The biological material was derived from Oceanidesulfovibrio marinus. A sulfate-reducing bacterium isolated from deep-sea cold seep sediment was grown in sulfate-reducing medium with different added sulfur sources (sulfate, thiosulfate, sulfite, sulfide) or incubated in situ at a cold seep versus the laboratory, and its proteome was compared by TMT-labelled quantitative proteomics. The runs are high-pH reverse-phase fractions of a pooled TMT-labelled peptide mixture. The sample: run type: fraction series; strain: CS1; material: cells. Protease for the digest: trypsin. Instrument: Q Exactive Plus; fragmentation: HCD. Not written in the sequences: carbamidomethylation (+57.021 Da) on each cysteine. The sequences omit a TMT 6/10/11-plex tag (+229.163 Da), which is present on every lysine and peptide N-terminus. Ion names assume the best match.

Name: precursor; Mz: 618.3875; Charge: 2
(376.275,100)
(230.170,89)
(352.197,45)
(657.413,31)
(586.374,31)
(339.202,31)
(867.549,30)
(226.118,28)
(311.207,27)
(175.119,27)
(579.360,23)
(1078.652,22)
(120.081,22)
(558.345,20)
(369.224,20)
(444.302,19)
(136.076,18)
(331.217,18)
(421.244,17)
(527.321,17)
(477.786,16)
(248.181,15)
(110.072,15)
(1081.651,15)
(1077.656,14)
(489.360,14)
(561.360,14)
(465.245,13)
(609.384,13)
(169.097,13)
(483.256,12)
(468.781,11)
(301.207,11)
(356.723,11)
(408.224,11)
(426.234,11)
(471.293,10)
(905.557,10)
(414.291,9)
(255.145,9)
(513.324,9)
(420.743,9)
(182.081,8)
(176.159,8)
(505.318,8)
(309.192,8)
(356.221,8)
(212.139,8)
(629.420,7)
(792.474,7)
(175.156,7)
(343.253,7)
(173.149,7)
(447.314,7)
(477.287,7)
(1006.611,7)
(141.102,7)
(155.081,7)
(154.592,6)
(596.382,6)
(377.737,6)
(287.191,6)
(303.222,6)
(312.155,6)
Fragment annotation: y(1) +R 175.119 | y(3) +PP 369.224 | y(5) +PL 579.360 | y(7) +NV 792.474 | y(8) +L 905.557 | b(1) +T 331.217 | b(2) +L 444.302 | b(3) +N 558.345 | b(4) +V 657.413 | b(6) +PL 867.549 | y(2)-NH3 255.145 | y(3)-NH3 352.197 | a(1) 303.222 | a(4) 629.420 | prec-H2O++ 609.384 | tag ion 230.170
Sequence: TLNVPLPPR
Certainty: very high
Lower-ranked matches: none found
Molecular formula: C54[13C]4H99N14[15N]O14
Cleavages seen: 6 of 8
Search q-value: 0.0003
Protein: Histone deacetylase (DQK91_07335, A0A6P1ZJ03)
Residues: 199-207
Species: Oceanidesulfovibrio marinus
Neutral mass: 1234.760 Da
Order not shown by the fragments: P5-L6